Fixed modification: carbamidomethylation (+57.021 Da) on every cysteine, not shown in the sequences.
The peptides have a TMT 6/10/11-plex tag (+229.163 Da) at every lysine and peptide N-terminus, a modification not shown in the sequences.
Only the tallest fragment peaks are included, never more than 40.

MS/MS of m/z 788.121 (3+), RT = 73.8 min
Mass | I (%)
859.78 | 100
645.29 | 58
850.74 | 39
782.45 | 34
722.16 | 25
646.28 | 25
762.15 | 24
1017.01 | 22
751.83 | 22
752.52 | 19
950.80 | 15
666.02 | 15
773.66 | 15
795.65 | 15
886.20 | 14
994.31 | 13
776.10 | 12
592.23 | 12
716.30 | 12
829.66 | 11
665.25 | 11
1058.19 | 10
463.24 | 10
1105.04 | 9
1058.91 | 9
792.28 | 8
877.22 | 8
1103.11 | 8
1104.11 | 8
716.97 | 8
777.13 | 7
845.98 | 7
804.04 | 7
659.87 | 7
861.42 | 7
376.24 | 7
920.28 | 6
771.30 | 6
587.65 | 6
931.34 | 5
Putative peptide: RPTAAFISQQLQSLESK
Certainty: 99%
Alternatives: none found
Mods: only the fixed ones; Elemental formula: C99[13C]8H178N26[15N]2O31; Explained intensity: 36%; Bond coverage: 8 of 16; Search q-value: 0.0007; Protein match: Adhesion G-protein coupled receptor G1 (Adgrg1, Q8K209); Location: 199-215; Observed mass: 2361.341 Da; Residues the ladder does not order: R1-S8
Peak annotations: 376.24 is y1 +K | 463.24 is y2 +S | 592.23 is y3 +E | 792.28 is y5 +SL | 920.28 is y6 +Q | 645.29 is y9 2+ +QQL | 665.25 is b10 2+ | 722.16 is b11 2+ +L | 829.66 is b13 2+ +QS | 886.20 is b14 2+ +L | 950.80 is b15 2+ +E | 994.31 is b16 2+ +S | 877.22 is b14-H2O 2+ | 782.45 is precursor-H2O 3+

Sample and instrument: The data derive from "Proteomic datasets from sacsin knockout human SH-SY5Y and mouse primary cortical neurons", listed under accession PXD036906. The sample under study is from Mus musculus. Digestion of the proteins employed trypsin. Spectra were acquired by CID fragmentation. MS2 resolution: low (0.5 m/z tolerance).